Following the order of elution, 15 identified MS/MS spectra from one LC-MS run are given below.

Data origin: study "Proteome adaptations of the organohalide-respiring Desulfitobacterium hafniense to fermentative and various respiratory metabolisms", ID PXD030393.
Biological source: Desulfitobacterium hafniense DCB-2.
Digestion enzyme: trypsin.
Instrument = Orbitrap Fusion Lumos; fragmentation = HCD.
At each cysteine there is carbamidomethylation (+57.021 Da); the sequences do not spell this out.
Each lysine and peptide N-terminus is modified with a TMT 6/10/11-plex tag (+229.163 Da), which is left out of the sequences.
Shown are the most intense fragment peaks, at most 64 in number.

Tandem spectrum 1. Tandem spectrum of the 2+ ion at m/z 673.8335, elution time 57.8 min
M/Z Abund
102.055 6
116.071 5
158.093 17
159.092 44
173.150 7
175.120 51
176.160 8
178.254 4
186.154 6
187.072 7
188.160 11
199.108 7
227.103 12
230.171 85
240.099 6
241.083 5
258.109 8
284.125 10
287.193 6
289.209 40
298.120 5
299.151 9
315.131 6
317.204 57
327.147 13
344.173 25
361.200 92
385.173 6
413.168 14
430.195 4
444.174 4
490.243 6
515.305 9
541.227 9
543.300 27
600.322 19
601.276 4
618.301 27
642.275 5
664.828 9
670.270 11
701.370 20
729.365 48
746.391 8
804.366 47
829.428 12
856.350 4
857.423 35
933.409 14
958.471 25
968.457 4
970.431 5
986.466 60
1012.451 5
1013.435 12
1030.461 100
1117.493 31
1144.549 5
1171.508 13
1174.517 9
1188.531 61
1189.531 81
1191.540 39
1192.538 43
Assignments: imm(E) at 102.055; y1-17 at 158.093; imm(W) at 159.092; y1 at 175.120; internal-EG at 187.072; internal-PE-28 at 199.108; internal-PE at 227.103; cleaved tag at 230.171; internal-EQ-18 at 240.099; internal-EQ at 258.109; internal-PEG at 284.125; a1 at 289.209; internal-GEQ at 315.131; b1 at 317.204; y2-17 at 344.173; y2 at 361.200; internal-PEGE at 413.168; internal-EGEQ at 444.174; y3 at 490.243; a3 at 515.305; internal-PEGEQ at 541.227; b3 at 543.300; b4 at 600.322; y4-17 at 601.276; y4 at 618.301; p-18^2 at 664.828; internal-PEGEQE at 670.270; a5 at 701.370; b5 at 729.365; y6 at 804.366; a6 at 829.428; b6 at 857.423; y7 at 933.409; a7 at 958.471; b7-18 at 968.457; b7 at 986.466; y8-18 at 1012.451; y8-17 at 1013.435; y8 at 1030.461
Best candidate: SPEGEQEWR
Certainty: 99%
Not ruled out: none close
Modifications: only the fixed ones | Formula: C55[13C]4H88N15[15N]O20 | Precursor error: +4.4 ppm | Measured neutral mass: 1345.652 Da

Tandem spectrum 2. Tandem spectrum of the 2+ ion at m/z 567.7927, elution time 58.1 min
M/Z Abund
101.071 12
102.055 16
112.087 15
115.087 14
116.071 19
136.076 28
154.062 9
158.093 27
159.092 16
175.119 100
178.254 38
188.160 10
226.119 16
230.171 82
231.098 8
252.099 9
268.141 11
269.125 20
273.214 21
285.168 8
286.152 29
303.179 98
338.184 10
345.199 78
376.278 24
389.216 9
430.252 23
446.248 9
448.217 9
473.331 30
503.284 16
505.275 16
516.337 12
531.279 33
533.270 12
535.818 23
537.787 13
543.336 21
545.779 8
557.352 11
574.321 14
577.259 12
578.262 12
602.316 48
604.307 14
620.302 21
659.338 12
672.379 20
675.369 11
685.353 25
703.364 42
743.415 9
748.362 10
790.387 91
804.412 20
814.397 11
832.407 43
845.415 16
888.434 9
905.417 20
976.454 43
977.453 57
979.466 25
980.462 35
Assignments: imm(Q) at 101.071; imm(E) at 102.055; imm(R-17) at 112.087; y1-17 at 158.093; imm(W) at 159.092; y1 at 175.119; cleaved tag at 230.171; internal-TE at 231.098; y2-18 at 285.168; y2-17 at 286.152; y2 at 303.179; b1 at 345.199; a2 at 503.284; b2 at 531.279; y4 at 533.270; a3 at 574.321; b3 at 602.316; y5 at 604.307; a4 at 675.369; b4-18 at 685.353; b4 at 703.364; y6 at 790.387; a5 at 804.412; b5-18 at 814.397; b5 at 832.407
Best candidate: DWATEQR
Certainty: 99%
Not ruled out: none close
Modifications: only the fixed ones | Formula: C46[13C]4H76N13[15N]O16 | Precursor error: +3.5 ppm | Measured neutral mass: 1133.571 Da

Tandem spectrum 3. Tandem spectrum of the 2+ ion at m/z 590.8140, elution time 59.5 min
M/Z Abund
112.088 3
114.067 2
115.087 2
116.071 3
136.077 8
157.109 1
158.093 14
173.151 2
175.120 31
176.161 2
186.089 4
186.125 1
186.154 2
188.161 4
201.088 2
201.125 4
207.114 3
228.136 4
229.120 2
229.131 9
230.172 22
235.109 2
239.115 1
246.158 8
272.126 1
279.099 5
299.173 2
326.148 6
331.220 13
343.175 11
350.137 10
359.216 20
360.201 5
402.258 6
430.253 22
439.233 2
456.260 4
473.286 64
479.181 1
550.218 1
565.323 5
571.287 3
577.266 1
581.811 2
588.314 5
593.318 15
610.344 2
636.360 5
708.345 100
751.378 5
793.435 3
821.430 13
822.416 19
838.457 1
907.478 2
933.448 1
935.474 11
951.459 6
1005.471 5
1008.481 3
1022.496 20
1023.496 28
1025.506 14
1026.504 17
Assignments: imm(R-17) at 112.088; imm(Y) at 136.077; y1-18 at 157.109; y1-17 at 158.093; y1 at 175.120; internal-NA at 186.089; internal-DI-28 at 201.125; internal-AY-28 at 207.114; internal-IN at 228.136; internal-DI at 229.120; y2-17 at 229.131; cleaved tag at 230.172; internal-AY at 235.109; y2 at 246.158; internal-YD at 279.099; internal-INA at 299.173; a1 at 331.220; y3-17 at 343.175; internal-AYD at 350.137; b1 at 359.216; y3 at 360.201; a2 at 402.258; b2 at 430.253; y4-17 at 456.260; y4 at 473.286; a3 at 565.323; y5-17 at 571.287; p-18^2 at 581.811; y5 at 588.314; b3 at 593.318; b4 at 708.345; y6 at 751.378; a5 at 793.435; b5 at 821.430; y7 at 822.416; a6 at 907.478; b6 at 935.474
Best candidate: EAYDINAR
Certainty: 99%
Not ruled out: none close
Modifications: only the fixed ones | Formula: C48[13C]4H82N13[15N]O17 | Precursor error: +4.0 ppm | Measured neutral mass: 1179.613 Da

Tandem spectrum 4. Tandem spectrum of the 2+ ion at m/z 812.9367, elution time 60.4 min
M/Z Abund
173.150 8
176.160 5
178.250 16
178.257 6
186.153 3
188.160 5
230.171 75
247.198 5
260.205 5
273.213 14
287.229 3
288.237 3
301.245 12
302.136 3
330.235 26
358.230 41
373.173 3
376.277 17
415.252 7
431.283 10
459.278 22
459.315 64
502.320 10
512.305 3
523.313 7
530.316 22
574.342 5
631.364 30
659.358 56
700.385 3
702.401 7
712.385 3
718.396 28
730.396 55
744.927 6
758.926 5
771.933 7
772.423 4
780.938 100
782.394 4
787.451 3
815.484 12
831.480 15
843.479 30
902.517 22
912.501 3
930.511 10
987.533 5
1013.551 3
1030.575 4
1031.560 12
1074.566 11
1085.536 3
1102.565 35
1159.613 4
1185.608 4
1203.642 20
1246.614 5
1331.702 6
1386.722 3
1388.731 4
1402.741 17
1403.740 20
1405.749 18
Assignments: cleaved tag at 230.171; internal-TAE at 302.136; a1 at 330.235; b1 at 358.230; internal-TAEA at 373.173; y1 at 376.277; a2 at 431.283; b2 at 459.278; y2-64 at 459.315; a3 at 502.320; b3-18 at 512.305; y2 at 523.313; b3 at 530.316; y3-64 at 574.342; a4 at 631.364; b4 at 659.358; a5 at 702.401; b5-18 at 712.385; y5-64 at 718.396; b5 at 730.396; p-64^2 at 780.938; y5 at 782.394; a6 at 815.484; y6-64 at 831.480; b6 at 843.479; a7 at 902.517; b7-18 at 912.501; b7 at 930.511; b8 at 987.533; y8-64 at 1031.560; a9 at 1074.566; b9-17 at 1085.536; b9 at 1102.565; y10-64 at 1203.642
Best candidate: QTAEAISGDM[Oxidation]K
Certainty: 99%
Not ruled out: none close
Modifications: oxidation on M10 | Formula: C62[13C]8H119N15[15N]2O24S | Precursor error: +2.8 ppm | Measured neutral mass: 1623.859 Da

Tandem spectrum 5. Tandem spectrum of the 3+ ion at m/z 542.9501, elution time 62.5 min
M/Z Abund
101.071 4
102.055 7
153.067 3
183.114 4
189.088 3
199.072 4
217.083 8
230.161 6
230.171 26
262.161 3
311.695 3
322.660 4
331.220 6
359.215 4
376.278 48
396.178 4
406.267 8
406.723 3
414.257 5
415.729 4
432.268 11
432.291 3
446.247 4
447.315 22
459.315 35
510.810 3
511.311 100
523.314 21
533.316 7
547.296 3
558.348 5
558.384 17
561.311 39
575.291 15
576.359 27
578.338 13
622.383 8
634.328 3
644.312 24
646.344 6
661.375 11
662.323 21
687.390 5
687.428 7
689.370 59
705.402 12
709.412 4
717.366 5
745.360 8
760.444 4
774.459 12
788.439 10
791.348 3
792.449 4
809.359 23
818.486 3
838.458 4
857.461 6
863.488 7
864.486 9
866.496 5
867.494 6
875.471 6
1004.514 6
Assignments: imm(E) at 102.055; cleaved tag at 230.171; a1 at 331.220; b1 at 359.215; y1 at 376.278; b2 at 446.247; y2 at 447.315; a3 at 547.296; y3-18 at 558.348; b3 at 575.291; y3 at 576.359; a4 at 634.328; b4-18 at 644.312; b4 at 662.323; y4-18 at 687.390; y4 at 705.402; b5-64 at 745.360; b5-18 at 791.348; b5 at 809.359; y5 at 818.486
Best candidate: ESESM[Oxidation]LEEAK
Certainty: 99%
Not ruled out: none close
Modifications: oxidation on M5 | Formula: C62[13C]8H117N13[15N]2O26S | Precursor error: +3.7 ppm | Measured neutral mass: 1625.828 Da
Likely co-fragmented peptide: TTEQVSEVM[Oxidation]K (3+, m/z 542.63): b2 at 432.268; y2 at 523.314; b3 at 561.311; y3 at 622.383; b4 at 689.370; b5 at 788.439; y5 at 838.458; b6 at 875.471; b7 at 1004.514

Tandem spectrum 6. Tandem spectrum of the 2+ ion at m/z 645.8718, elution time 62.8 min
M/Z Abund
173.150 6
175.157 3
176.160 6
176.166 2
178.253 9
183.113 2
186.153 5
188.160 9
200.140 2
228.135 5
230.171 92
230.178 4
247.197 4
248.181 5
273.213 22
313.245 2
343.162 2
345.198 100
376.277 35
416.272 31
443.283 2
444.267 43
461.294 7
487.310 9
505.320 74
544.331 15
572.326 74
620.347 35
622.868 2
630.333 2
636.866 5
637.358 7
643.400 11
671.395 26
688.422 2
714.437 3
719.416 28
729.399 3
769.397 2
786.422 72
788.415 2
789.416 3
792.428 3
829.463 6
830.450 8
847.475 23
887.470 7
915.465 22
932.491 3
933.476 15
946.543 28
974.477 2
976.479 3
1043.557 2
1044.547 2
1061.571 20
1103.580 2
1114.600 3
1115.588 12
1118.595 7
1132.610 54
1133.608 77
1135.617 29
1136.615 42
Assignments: internal-VQ-28 at 200.140; internal-VQ at 228.135; cleaved tag at 230.171; internal-QVD at 343.162; b1 at 345.198; y1 at 376.277; a2 at 416.272; b2 at 444.267; y2-18 at 487.310; y2 at 505.320; a3 at 544.331; b3 at 572.326; y3 at 620.347; p-18^2 at 636.866; p-17^2 at 637.358; a4 at 643.400; b4 at 671.395; y4 at 719.416; b5-17 at 769.397; b5 at 786.422; y5-18 at 829.463; y5-17 at 830.450; y5 at 847.475; a6 at 887.470; b6 at 915.465; y6 at 946.543
Best candidate: DVQVDEK
Certainty: 99%
Not ruled out: none close
Modifications: only the fixed ones | Formula: C50[13C]8H97N11[15N]2O19 | Precursor error: +4.5 ppm | Measured neutral mass: 1289.729 Da

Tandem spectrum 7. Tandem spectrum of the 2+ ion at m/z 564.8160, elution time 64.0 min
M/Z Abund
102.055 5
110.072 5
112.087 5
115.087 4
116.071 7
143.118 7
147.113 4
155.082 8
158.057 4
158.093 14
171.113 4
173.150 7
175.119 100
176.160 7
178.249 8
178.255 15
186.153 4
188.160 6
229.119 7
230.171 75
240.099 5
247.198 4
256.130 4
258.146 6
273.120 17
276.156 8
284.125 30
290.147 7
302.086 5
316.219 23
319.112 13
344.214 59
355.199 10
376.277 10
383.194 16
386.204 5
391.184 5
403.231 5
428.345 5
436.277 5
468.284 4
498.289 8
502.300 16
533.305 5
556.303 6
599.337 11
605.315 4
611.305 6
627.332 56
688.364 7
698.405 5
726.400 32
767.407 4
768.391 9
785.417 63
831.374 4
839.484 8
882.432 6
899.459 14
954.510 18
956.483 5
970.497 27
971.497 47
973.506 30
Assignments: imm(E) at 102.055; imm(R-17) at 112.087; internal-PG at 155.082; y1-17 at 158.093; y1 at 175.119; internal-EV at 229.119; cleaved tag at 230.171; y2-17 at 273.120; internal-PGE at 284.125; y2 at 290.147; a1 at 316.219; b1 at 344.214; internal-PGEV at 383.194; y3-17 at 386.204; y3 at 403.231; b3 at 498.289; y4 at 502.300; p-17^2 at 556.303; a4 at 599.337; internal-PGEVLD at 611.305; b4 at 627.332; y6 at 688.364; a5 at 698.405; b5 at 726.400; y7-18 at 767.407; y7-17 at 768.391; y7 at 785.417; b6 at 839.484; b7 at 954.510
Best candidate: NPGEVLDR
Certainty: 99%
Not ruled out: none close
Modifications: only the fixed ones | Formula: C45[13C]4H82N13[15N]O16 | Precursor error: +3.2 ppm | Measured neutral mass: 1127.617 Da

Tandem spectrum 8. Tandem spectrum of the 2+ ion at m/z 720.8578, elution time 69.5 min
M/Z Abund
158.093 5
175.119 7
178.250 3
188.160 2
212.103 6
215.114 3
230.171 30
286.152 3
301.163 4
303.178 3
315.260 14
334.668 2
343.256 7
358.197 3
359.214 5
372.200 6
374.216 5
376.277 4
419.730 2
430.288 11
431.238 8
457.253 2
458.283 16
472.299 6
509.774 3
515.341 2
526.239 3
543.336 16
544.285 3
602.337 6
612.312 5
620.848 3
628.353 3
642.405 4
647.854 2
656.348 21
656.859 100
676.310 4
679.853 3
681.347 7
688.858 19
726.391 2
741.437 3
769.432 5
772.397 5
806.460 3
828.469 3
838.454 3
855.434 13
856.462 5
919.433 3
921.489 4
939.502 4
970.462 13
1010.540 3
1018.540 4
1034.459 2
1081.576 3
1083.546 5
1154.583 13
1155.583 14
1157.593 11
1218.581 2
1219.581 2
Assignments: y1-17 at 158.093; y1 at 175.119; y2-17 at 215.114; cleaved tag at 230.171; y3-17 at 286.152; y3 at 303.178; a1 at 315.260; b1 at 343.256; y4 at 374.216; a2 at 430.288; y5-64 at 457.253; b2 at 458.283; y6-64 at 544.285; b4-64 at 656.348; p-64^2 at 688.858; b5-64 at 769.432; y8-64 at 772.397; b6-64 at 856.462; y9-64 at 919.433; y10-64 at 1034.459
Best candidate: IDM[Oxidation]DISM[Oxidation]AAGR
Certainty: 99%
Not ruled out: none close
Modifications: oxidation on M3 and oxidation on M7 | Formula: C55[13C]4H102N15[15N]O21S2 | Precursor error: +4.1 ppm | Measured neutral mass: 1439.701 Da

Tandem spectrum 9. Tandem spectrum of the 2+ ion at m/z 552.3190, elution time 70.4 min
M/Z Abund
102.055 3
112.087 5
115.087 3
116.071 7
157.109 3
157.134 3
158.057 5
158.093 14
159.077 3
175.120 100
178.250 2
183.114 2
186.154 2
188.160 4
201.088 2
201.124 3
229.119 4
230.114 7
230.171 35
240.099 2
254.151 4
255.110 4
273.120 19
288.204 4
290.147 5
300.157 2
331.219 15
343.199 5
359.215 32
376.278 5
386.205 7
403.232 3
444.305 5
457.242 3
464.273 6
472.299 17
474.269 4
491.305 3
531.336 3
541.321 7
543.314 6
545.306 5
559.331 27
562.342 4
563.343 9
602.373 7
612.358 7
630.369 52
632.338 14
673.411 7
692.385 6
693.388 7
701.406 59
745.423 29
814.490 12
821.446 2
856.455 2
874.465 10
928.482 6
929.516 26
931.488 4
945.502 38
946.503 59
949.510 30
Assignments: imm(E) at 102.055; imm(R-17) at 112.087; y1-18 at 157.109; y1-17 at 158.093; internal-SA at 159.077; y1 at 175.120; internal-LS-18 at 183.114; internal-LS at 201.124; internal-LD at 229.119; internal-SAA at 230.114; cleaved tag at 230.171; y2-17 at 273.120; y2 at 290.147; internal-ALD at 300.157; a1 at 331.219; internal-LSAA at 343.199; b1 at 359.215; y3-17 at 386.205; y3 at 403.232; a2 at 444.305; y4-17 at 457.242; b2 at 472.299; y4 at 474.269; a3 at 531.336; b3-18 at 541.321; p-18^2 at 543.314; y5 at 545.306; b3 at 559.331; a4 at 602.373; b4-18 at 612.358; b4 at 630.369; y6 at 632.338; a5 at 673.411; b5 at 701.406; y7 at 745.423; b6 at 814.490; b7 at 929.516
Best candidate: ELSAALDR
Certainty: 99%
Not ruled out: none close
Modifications: only the fixed ones | Formula: C44[13C]4H83N12[15N]O16 | Precursor error: +4.5 ppm | Measured neutral mass: 1102.623 Da

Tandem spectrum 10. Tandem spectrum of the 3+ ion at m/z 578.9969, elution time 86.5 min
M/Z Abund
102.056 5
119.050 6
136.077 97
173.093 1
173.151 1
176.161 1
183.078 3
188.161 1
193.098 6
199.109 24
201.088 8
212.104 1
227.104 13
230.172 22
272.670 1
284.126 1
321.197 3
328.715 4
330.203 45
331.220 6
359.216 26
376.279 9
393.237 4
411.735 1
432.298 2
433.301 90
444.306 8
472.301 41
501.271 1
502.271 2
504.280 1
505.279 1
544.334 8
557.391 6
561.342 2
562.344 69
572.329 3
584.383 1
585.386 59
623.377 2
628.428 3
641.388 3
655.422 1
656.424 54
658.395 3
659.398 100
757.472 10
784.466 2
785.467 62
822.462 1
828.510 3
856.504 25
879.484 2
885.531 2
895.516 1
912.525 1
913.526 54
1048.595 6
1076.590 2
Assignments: imm(E) at 102.056; imm(Y) at 136.077; internal-AE-28 at 173.093; internal-AE-18 at 183.078; internal-PE-28 at 199.109; internal-AE at 201.088; internal-PE at 227.104; cleaved tag at 230.172; y3-18^2 at 272.670; internal-PEG at 284.126; y4-18^2 at 321.197; y4^2 at 330.203; a1 at 331.220; b1 at 359.216; y1 at 376.279; y5^2 at 411.735; y2 at 433.301; a2 at 444.306; b2 at 472.301; y3-18 at 544.334; a3 at 557.391; y3 at 562.344; b3 at 585.386; a4 at 628.428; y4-18 at 641.388; b4 at 656.424; y4 at 659.398; a5 at 757.472; b5 at 785.467; y5 at 822.462; a6 at 828.510; b6 at 856.504; y6 at 879.484; a7 at 885.531; b7-18 at 895.516; b7 at 913.526; a8 at 1048.595; b8 at 1076.590
Best candidate: ELLAEAGYPEGK
Certainty: 99%
Not ruled out: none close
Modifications: only the fixed ones | Formula: C73[13C]8H129N15[15N]2O24 | Precursor error: +4.8 ppm | Measured neutral mass: 1733.969 Da

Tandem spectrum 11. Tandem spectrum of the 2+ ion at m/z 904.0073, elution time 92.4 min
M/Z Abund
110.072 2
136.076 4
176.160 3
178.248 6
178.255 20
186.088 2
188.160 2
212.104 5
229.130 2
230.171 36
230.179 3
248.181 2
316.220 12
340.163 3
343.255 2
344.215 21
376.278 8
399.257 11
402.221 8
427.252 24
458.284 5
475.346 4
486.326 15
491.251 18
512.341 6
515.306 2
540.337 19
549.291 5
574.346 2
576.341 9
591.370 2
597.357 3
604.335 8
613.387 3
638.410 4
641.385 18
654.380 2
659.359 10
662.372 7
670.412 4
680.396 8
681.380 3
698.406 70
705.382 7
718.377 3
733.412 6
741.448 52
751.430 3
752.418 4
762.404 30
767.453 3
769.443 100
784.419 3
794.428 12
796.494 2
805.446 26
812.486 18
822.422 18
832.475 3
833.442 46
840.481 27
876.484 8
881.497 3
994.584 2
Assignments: cleaved tag at 230.171; y1 at 376.278; b2 at 402.221; b3 at 549.291; y4-17 at 574.346; y4 at 591.370; b4 at 662.372; b5 at 733.412; y7 at 832.475
Best candidate: GDFLAIEGPSGTGK
Certainty: 90%
Not ruled out: none close
Modifications: only the fixed ones | Formula: C75[13C]8H133N17[15N]2O25 | Precursor error: +3.9 ppm | Measured neutral mass: 1806.000 Da

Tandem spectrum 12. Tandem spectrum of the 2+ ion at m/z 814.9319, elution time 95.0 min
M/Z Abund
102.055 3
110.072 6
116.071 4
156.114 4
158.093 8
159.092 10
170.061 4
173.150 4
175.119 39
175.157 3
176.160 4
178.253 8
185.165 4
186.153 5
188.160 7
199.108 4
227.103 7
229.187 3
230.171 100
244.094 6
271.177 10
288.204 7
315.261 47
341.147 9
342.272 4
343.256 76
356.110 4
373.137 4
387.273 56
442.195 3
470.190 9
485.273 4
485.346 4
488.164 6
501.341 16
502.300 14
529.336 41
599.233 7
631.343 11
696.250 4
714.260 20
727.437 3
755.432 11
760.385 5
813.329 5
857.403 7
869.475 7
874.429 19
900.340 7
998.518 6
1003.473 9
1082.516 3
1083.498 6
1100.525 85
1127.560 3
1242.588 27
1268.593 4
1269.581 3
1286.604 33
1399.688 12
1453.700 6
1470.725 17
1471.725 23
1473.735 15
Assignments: imm(E) at 102.055; y1-17 at 158.093; imm(W) at 159.092; y1 at 175.119; internal-PE-28 at 199.108; internal-PE at 227.103; cleaved tag at 230.171; internal-EN at 244.094; y2-17 at 271.177; y2 at 288.204; a1 at 315.261; internal-PEN at 341.147; b1 at 343.256; internal-ENE at 373.137; y3 at 387.273; internal-PENE at 470.190; y4-17 at 485.273; internal-NEED at 488.164; a2 at 501.341; y4 at 502.300; b2 at 529.336; internal-PENEE at 599.233; y5 at 631.343; internal-PENEED at 714.260; a4 at 727.437; b4 at 755.432; y6 at 760.385; y7-17 at 857.403; b5 at 869.475; y7 at 874.429; b6 at 998.518; y8 at 1003.473; y9-18 at 1082.516; y9-17 at 1083.498; y9 at 1100.525; b7 at 1127.560; b8 at 1242.588; y10-18 at 1268.593; y10-17 at 1269.581; y10 at 1286.604
Best candidate: LWPENEEDVLR
Certainty: 99%
Not ruled out: none close
Modifications: only the fixed ones | Formula: C70[13C]4H114N17[15N]O23 | Precursor error: +5.1 ppm | Measured neutral mass: 1627.849 Da

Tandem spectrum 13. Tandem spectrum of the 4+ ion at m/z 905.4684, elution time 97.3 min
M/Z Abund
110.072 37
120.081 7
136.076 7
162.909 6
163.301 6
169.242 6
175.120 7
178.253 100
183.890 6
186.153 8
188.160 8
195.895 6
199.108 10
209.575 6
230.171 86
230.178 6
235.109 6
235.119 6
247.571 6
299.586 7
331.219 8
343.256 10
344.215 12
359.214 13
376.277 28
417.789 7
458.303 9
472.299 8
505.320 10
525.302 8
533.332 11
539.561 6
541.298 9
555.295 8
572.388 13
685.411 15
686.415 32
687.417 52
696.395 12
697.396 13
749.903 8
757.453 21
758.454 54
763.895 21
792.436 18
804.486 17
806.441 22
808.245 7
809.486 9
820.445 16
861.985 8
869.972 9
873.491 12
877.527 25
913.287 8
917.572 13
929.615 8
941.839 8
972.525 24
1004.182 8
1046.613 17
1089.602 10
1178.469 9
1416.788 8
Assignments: imm(H) at 110.072; imm(Y) at 136.076; cleaved tag at 230.171; b1 at 343.256; y1 at 376.277; y2 at 505.320; b12^2 at 763.895; y5 at 792.436; b5 at 804.486; b13^2 at 820.445; b14^2 at 869.972; y6-18 at 873.491; b6 at 917.572; b7 at 1046.613; y8 at 1089.602
Best candidate: LANYLIEHGNDGIVVCGTTGESPTVSAEEK
Certainty: 90%
Not ruled out: none close
Modifications: only the fixed ones | Formula: C150[13C]8H254N38[15N]2O54S | Precursor error: +4.3 ppm | Measured neutral mass: 3617.844 Da

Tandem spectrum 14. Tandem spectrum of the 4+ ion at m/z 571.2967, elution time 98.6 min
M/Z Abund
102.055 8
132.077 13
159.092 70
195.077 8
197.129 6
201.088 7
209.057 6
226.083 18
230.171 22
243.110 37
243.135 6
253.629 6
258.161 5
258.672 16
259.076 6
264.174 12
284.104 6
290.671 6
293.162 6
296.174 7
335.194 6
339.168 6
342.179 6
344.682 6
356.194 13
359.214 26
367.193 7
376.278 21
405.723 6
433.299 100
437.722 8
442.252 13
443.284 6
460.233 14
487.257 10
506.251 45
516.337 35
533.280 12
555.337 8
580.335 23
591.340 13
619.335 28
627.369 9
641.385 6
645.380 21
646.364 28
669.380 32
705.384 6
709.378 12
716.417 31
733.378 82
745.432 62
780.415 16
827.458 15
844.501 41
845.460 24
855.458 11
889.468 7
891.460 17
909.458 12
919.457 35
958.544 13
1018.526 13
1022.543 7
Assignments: imm(E) at 102.055; imm(W) at 159.092; internal-EA at 201.088; cleaved tag at 230.171; internal-NQ at 243.110; internal-LE at 243.135; y3-64^2 at 258.672; y3^2 at 290.671; internal-VNQ at 342.179; internal-NQL at 356.194; b1 at 359.214; y1 at 376.278; y2 at 433.299; b2-64 at 442.252; b2 at 506.251; y3-64 at 516.337; b3-64 at 555.337; y3 at 580.335; a3 at 591.340; b3 at 619.335; y4-64 at 645.380; b4-64 at 669.380; a4 at 705.384; y4 at 709.378; y5-64 at 716.417; b4 at 733.378; y5 at 780.415; y6-64 at 845.460; b5-64 at 855.458; a5 at 891.460; y6 at 909.458; b5 at 919.457; y7-64 at 958.544; b6 at 1018.526; y7 at 1022.543
Best candidate: EM[Oxidation]INWVNQLEAEM[Oxidation]GK
Certainty: 99%
Not ruled out: none close
Modifications: oxidation on M2 and oxidation on M13 | Formula: C93[13C]8H162N22[15N]2O31S2 | Precursor error: +3.9 ppm | Measured neutral mass: 2281.158 Da

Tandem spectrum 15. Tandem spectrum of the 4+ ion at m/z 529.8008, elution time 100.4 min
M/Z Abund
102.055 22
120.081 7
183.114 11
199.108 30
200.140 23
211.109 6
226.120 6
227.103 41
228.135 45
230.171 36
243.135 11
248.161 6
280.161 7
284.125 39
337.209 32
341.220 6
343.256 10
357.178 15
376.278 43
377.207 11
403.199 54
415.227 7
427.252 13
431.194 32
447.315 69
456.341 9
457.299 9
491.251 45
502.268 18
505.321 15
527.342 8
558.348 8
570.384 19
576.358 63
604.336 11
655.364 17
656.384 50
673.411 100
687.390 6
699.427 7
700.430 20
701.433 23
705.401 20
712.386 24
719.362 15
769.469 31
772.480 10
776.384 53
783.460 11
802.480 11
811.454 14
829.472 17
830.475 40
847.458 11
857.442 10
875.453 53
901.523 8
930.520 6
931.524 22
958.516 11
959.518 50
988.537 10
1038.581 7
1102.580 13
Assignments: imm(E) at 102.055; internal-PE-28 at 199.108; internal-NL-28 at 200.140; internal-PE at 227.103; internal-NL at 228.135; cleaved tag at 230.171; internal-IE at 243.135; y4^2 at 337.209; internal-INI at 341.220; internal-NIE at 357.178; y1 at 376.278; b1 at 377.207; b2-64 at 427.252; y2 at 447.315; b2 at 491.251; y3-18 at 558.348; y3 at 576.358; b3 at 604.336; b4-64 at 655.364; y4-17 at 656.384; y4 at 673.411; b5-64 at 712.386; b4 at 719.362; y5 at 772.480; b5 at 776.384; b6-64 at 811.454; a6 at 847.458; b6-18 at 857.442; b6 at 875.453; y6 at 901.523; b7 at 988.537; b8-64 at 1038.581; b8 at 1102.580
Best candidate: M[Oxidation]NLDGVINIEVPEAK
Certainty: 99%
Not ruled out: none close
Modifications: oxidation on M1 | Formula: C87[13C]8H160N20[15N]2O29S | Precursor error: +4.2 ppm | Measured neutral mass: 2115.174 Da